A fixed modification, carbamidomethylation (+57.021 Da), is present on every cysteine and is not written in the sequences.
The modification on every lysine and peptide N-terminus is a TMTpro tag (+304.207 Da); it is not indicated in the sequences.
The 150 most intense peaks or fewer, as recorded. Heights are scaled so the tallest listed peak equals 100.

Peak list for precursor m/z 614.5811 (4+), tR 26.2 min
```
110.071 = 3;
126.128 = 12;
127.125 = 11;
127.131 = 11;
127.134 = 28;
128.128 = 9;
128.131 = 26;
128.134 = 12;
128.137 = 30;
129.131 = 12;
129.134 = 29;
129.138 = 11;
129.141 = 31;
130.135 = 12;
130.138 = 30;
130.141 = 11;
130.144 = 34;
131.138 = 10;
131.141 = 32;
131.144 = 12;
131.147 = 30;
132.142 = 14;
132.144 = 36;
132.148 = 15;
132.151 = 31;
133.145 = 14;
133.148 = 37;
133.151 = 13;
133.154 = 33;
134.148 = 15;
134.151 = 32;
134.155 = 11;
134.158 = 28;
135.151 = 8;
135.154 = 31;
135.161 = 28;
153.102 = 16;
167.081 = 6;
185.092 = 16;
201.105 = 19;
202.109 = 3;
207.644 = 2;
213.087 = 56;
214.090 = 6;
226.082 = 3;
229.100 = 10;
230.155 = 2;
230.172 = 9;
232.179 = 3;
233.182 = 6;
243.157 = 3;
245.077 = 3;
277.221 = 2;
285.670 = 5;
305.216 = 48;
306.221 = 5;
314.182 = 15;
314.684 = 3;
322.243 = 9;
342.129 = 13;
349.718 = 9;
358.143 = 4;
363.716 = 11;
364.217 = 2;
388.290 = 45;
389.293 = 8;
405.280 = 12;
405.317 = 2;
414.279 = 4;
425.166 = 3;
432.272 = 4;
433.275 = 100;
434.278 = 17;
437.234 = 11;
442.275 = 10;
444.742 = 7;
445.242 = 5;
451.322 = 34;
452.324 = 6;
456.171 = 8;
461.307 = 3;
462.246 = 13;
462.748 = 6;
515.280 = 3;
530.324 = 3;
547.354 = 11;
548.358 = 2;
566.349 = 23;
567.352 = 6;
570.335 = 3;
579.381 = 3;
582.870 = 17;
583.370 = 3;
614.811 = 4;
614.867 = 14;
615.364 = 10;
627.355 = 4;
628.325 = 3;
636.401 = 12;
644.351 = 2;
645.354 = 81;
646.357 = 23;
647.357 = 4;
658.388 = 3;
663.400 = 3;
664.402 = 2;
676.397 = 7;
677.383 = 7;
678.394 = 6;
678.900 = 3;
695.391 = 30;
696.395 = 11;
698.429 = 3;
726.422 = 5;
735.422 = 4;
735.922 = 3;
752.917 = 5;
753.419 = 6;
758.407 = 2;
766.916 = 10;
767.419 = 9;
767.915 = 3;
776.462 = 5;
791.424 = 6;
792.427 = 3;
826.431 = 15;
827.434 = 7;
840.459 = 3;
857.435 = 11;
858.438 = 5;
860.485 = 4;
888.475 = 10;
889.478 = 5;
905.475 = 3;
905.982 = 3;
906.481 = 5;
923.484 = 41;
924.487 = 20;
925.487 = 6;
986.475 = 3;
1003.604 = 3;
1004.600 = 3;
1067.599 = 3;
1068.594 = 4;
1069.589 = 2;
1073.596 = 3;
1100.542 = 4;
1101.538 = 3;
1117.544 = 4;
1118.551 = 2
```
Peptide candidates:
* QPDPDENKPMEDK | secure, 99%
Monoisotopic mass: 2454.2882 Da
Intensity explained: 80%
Protein match: Calpastatin (CAST, P20810)
Taxon: Homo sapiens
Precursor neutral mass: 2454.295 Da
Peak annotations: tag reporter 126.128, tag reporter 127.125, tag reporter 127.131, tag reporter 127.134, tag reporter 128.128, tag reporter 128.131, tag reporter 128.134, tag reporter 128.137, tag reporter 129.131, tag reporter 129.134, tag reporter 129.138, tag reporter 129.141, tag reporter 130.135, tag reporter 130.138, tag reporter 130.141, tag reporter 130.144, tag reporter 131.138, tag reporter 131.141, tag reporter 131.144, tag reporter 131.147, tag reporter 132.142, tag reporter 132.144, tag reporter 132.148, tag reporter 132.151, tag reporter 133.145, tag reporter 133.148, tag reporter 133.151, tag reporter 133.154, tag reporter 134.148, tag reporter 134.151, tag reporter 134.155, tag reporter 134.158, tag reporter 135.151, tag reporter 135.154, tag reporter 135.161, internal-PD-CO 185.092, internal-PM-CO 201.105, internal-PM-CO 13C 202.109, internal-PD 213.087, internal-PD 13C 214.090, internal-PM 229.100, internal-DE 245.077, intact tag 305.216, intact tag 13C 306.221, internal-PDE 342.129, internal-PME 358.143, a1 405.280, internal-PDPD 425.166, b1 433.275, b1 13C 434.278, y1 451.322, y1 13C 452.324, internal-PDEN 456.171, y5²⁺ 462.246, y5²⁺ 13C 462.748, b2 530.324, internal-NK 547.354, internal-NK 13C 548.358, y2 566.349, y2 13C 567.352, b3-NH3 628.325, b3 645.354, b3 13C 646.357, b3 13C2 647.357, internal-ENK-H2O 658.388, internal-ENK 676.397, y3-H2O 677.383, y3 695.391, y3 13C 696.395, y7²⁺ 735.422, y7²⁺ 13C 735.922, b8-NH3²⁺ 758.407, b8²⁺ 766.916, b8²⁺ 13C 767.419, b8²⁺ 13C2 767.915, y8-NH3²⁺ 791.424, y4 826.431, y4 13C 827.434, b5 857.435, b5 13C 858.438, internal-PDENK 888.475, internal-PDENK 13C 889.478, y5-H2O 905.475, y5 923.484, y5 13C 924.487, y5 13C2 925.487, b6 986.475

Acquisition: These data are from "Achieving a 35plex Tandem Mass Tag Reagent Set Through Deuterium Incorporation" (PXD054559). The sample was obtained from Homo sapiens. The study extends TMTpro isobaric tagging to a 35-plex set by adding deuterium-containing reporter variants, normalising non-deuterated and deuterated channels as separate sub-plexes joined by a bridge channel. The approach was applied to compare protein expression between human cell lines and to a cysteine chemoproteomics experiment for compounds binding Pin1 cysteine-113. Conditions of this sample: material: cells. Digest: trypsin. Fragmentation was carried out by HCD.